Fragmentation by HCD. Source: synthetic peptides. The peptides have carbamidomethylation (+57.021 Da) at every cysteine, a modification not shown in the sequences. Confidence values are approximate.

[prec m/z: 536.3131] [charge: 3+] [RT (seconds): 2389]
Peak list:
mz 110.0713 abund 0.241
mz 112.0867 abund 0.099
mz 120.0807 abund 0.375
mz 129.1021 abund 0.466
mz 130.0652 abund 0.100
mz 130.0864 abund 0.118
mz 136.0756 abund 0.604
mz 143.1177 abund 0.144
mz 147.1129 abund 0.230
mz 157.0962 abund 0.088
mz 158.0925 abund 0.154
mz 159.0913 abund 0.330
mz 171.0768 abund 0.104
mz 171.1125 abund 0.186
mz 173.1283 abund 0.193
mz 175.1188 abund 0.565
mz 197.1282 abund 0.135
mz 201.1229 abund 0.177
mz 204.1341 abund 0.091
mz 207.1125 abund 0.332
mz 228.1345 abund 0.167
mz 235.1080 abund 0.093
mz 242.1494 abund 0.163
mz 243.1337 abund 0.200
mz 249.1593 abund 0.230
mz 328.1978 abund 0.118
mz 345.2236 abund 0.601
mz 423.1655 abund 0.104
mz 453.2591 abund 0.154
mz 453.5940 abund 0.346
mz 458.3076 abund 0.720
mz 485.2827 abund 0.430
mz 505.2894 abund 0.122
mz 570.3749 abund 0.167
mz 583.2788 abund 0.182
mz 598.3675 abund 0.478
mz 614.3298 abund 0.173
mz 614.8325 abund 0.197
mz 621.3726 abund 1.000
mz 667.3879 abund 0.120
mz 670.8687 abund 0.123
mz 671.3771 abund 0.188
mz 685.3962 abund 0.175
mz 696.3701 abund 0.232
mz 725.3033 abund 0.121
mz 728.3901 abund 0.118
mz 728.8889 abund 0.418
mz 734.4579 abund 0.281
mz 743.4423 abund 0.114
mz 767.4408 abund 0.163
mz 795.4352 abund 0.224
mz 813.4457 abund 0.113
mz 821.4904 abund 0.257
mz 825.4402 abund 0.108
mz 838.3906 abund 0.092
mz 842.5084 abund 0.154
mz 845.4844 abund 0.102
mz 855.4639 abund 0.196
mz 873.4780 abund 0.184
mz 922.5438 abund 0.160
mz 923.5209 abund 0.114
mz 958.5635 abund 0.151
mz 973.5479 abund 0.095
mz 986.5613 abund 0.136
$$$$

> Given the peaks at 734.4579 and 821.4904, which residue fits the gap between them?
Difference 87.0325, in line with serine (S) (residue mass 87.0320).

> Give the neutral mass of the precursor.
M = (m/z − 1.00728) × 3 = 1605.917 Da.

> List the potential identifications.
1. VRTQLSTSLYIGLR, secure

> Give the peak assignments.
621.3726 [y5] | 458.3076 [y4] | 136.0756 [Imm-Y] | 345.2236 [y3] | 175.1188 [y1] | 598.3675 [b5] | 485.2827 [b4] | 120.0807 [b2-NH3²⁺] | 734.4579 [y6] | 821.4904 [y7] | 855.4639 [b8-H2O] | 173.1283 [int LS-CO] | 171.1125 [int IG] | 873.4780 [b8] | 201.1229 [int LS] | 685.3962 [b6] | 570.3749 [a5] | 242.1494 [int QL] | 922.5438 [y8] | 158.0925 [y1-NH3] | 453.2591 [y8-NH3²⁺] | 958.5635 [a9] | 143.1177 [int IG-CO] | 986.5613 [b9] | 505.2894 [y9²⁺] | 667.3879 [b6-H2O] | 328.1978 [y3-NH3] | 845.4844 [a8] | 112.0867 [Imm-R-NH3]

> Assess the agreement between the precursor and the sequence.
The mass error is -1.7 ppm, as the calculated m/z is 536.3140.

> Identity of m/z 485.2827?
m/z 485.2827 corresponds to b4, i.e. the first 4 residues (VRTQ), charge 1+.

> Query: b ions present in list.
b4, b5, b6, b8 and b9.

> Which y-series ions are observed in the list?
y1, y3, y4, y5, y6, y7, y8 and y9.